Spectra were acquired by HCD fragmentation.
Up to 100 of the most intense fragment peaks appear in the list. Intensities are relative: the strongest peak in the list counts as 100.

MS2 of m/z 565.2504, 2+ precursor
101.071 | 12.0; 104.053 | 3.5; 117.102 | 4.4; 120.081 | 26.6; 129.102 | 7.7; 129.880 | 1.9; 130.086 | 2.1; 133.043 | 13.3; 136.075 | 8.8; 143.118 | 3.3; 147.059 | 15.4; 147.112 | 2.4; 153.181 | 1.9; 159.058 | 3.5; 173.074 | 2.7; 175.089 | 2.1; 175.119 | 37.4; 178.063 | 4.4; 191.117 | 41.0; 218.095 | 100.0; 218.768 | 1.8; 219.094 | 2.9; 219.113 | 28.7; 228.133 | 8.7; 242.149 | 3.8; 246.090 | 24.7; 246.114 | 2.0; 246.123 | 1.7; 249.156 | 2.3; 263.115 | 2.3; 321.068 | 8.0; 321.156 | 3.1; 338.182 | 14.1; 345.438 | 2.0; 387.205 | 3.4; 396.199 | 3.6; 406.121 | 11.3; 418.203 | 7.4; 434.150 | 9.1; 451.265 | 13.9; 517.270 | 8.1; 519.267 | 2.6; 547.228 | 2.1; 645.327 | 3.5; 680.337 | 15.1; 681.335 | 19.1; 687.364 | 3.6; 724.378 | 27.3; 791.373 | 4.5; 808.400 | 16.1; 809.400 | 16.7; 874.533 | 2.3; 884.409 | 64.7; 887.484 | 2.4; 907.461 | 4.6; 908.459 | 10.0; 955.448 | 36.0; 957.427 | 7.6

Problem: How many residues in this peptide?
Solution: 8 residues in total.

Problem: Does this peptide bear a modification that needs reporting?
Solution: Yes, namely carbamylation on the N-terminus, carbamidomethylation on C3 and carbamidomethylation on C4.

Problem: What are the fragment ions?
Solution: 175.119 = y1 +R, 338.182 = y2 +Y, 451.265 = y3 +L, 724.378 = y5 +C[Carbamidomethyl]L, 884.409 = y6 +C[Carbamidomethyl], 955.448 = y7 +A, 246.090 = b2 +[Carbamyl]-MA, 406.121 = b3 +C[Carbamidomethyl], 321.156 = y2-NH3, 147.059 = a1, 218.095 = a2, 321.068 = int. C[Carbamidomethyl]C[Carbamidomethyl], 387.205 = int. C[Carbamidomethyl]LL, 434.150 = int. C[Carbamidomethyl]C[Carbamidomethyl]L, 104.053 = imm. M, 133.043 = imm. C(cam), 136.075 = imm. Y

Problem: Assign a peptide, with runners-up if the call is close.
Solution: [Carbamyl]-MAC[Carbamidomethyl]C[Carbamidomethyl]LLYR
Est. probability: 99%

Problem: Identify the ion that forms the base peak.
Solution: Peak m/z 218.095 -> a2: the first 2 residues (MA), charge 1+, minus CO.

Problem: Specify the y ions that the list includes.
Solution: y1, y2, y3, y5, y6 and y7.